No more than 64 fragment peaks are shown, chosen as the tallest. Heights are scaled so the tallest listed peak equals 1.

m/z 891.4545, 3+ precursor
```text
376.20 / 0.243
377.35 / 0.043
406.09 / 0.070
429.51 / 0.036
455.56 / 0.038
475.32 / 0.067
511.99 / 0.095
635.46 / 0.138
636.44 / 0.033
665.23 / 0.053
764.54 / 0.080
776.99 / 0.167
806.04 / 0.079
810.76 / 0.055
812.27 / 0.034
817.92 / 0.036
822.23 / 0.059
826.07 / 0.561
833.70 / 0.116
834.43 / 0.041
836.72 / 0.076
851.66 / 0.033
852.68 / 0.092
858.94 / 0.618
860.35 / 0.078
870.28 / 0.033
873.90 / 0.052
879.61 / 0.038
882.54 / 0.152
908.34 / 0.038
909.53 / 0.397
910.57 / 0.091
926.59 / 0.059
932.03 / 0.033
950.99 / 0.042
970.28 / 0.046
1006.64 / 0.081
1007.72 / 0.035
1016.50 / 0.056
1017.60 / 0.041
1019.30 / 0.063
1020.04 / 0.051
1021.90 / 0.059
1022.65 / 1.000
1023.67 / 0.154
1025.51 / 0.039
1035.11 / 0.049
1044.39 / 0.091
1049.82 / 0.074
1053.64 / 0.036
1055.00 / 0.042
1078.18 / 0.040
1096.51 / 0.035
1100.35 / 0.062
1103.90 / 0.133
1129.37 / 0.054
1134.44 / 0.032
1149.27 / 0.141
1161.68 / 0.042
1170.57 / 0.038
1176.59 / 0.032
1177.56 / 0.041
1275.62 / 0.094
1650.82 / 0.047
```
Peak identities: 376.20 is y1 | 475.32 is y2 | 635.46 is y3 | 764.54 is y4 | 1044.39 is y6 | 1650.82 is y12 | 826.07 is y12++ | 882.54 is y13++ | 932.03 is y14++ | 909.53 is b8 | 1022.65 is b9 | 511.99 is b9++ | 1176.59 is b11 | 1149.27 is b20++ | 776.99 is y12-H3PO4++ | 833.70 is y13-H3PO4++ | 806.04 is b15-H2O++ | 1100.35 is b20-H3PO4++ | 858.94 is precursor-H3PO4+++ | 377.35 is y1 iso1 | 636.44 is y3 iso1 | 910.57 is b8 iso1 | 1023.67 is b9 iso1
Top hit: (tmt)-AAGPGNLVLPGS(ph)LTAS(ph)LEC(cam)VK(tmt)
Probability correct: 0.50
Runners-up: (tmt)-AAGPGNLVLPGS(ph)LT(ph)ASLEC(cam)VK(tmt), 0.30; (tmt)-AAGPGNLVLPGSLT(ph)AS(ph)LEC(cam)VK(tmt), 0.15
Too few site-determining ions to place the modification firmly.
Protein: APC membrane recruitment protein 2 (Amer2, Q8CCJ4); Residues: 212-232; Species: Mus musculus

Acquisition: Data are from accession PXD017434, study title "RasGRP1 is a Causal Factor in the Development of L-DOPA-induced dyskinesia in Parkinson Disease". Sample origin: Mus musculus. Sample conditions: material: striatum; treatment: L-DOPA; extract: phosphopeptide enrichment (Fe-NTA). Peptides were generated by digestion with trypsin. Instrument: Orbitrap Fusion; fragmentation: CID. Low-resolution MS/MS; allow 0.5 m/z on fragment masses.